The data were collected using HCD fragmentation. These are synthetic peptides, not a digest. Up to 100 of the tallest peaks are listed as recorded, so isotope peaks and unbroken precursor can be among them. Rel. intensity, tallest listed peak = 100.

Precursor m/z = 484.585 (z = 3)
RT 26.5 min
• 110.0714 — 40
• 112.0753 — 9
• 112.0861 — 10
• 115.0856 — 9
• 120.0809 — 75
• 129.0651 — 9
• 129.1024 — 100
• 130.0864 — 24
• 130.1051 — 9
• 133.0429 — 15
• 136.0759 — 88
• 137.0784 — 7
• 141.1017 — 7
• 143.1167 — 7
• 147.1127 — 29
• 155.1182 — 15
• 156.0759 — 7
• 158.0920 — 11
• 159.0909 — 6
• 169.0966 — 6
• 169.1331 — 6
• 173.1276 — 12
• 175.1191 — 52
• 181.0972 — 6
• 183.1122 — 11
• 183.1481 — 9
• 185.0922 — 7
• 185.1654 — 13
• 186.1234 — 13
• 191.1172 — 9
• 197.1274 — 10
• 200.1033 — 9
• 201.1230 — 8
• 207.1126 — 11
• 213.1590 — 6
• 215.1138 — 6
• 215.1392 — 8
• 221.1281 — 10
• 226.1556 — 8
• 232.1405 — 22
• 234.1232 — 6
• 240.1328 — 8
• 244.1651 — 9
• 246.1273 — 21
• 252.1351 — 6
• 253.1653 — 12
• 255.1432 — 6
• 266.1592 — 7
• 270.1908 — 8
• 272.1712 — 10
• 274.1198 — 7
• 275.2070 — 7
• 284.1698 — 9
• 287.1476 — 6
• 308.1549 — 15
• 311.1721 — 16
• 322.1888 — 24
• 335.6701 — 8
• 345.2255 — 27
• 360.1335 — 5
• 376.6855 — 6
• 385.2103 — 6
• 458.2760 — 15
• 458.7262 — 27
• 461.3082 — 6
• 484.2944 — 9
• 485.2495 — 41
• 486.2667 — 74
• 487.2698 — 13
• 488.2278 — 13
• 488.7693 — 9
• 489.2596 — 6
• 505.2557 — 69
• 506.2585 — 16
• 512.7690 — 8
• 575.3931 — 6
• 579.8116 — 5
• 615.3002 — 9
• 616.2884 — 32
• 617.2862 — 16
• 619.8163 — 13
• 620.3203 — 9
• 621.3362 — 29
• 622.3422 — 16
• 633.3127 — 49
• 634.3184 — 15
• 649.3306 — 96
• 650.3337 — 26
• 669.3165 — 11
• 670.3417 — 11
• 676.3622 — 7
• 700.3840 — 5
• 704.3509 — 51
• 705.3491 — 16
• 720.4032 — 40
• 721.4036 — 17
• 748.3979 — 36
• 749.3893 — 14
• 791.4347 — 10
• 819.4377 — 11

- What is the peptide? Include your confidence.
  LRSEYVAQC(cam)LGR
Estimated confidence: 0.99

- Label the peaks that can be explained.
  112.0861: imm R-NH3
133.0429: imm C(cam)
136.0759: imm Y
137.0784: imm Y iso1
158.0920: y1-NH3
175.1191: y1
215.1138: y2-NH3
232.1405: y2
253.1653: b2-NH3
270.1908: b2
345.2255: y3
360.1335: internal AQC(cam)
458.2760: a4
486.2667: b4
487.2698: b4 iso1
488.2278: y4-NH3
505.2557: y4
506.2585: y4 iso1
616.2884: y5-NH3
617.2862: y5-NH3 iso1
621.3362: a5
622.3422: a5 iso1
633.3127: y5
634.3184: y5 iso1
649.3306: b5
650.3337: b5 iso1
704.3509: y6
705.3491: y6 iso1
720.4032: a6
721.4036: a6 iso1
748.3979: b6
819.4377: b7